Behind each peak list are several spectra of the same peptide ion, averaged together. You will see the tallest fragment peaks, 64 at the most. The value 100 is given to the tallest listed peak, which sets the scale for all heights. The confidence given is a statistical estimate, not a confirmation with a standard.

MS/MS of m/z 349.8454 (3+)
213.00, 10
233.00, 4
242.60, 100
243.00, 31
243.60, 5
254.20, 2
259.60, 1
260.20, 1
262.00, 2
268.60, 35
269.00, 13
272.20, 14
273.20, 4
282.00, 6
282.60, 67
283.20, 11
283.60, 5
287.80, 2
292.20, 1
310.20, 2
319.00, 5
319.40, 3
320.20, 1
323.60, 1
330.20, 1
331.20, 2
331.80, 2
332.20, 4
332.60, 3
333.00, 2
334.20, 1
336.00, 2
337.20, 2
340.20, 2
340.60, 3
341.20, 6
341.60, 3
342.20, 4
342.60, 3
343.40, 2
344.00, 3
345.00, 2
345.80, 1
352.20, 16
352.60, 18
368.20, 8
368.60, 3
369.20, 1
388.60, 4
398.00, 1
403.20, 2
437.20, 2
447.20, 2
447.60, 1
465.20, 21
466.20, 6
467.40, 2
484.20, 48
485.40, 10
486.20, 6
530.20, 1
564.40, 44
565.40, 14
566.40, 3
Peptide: HTEPVPDPR
Conf.: 0.99
Also possible: nothing close
Modified residues: none; Elemental formula: C45H70N14O15
Peak identities: 242.60 = y4^2, 282.60 = b5^2, 484.20 = y4, 564.40 = b5, 465.20 = b4, 565.40 = b5 isotope, 272.20 = y2, 485.40 = y4 isotope, 368.20 = b3, 466.20 = b4 isotope, 331.20 = b6^2, 254.20 = y2-18

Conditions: The sample was sourced from Danio rerio. Spectra were acquired by CID fragmentation. Fragments were measured at unit resolution, so match them within 0.5 m/z.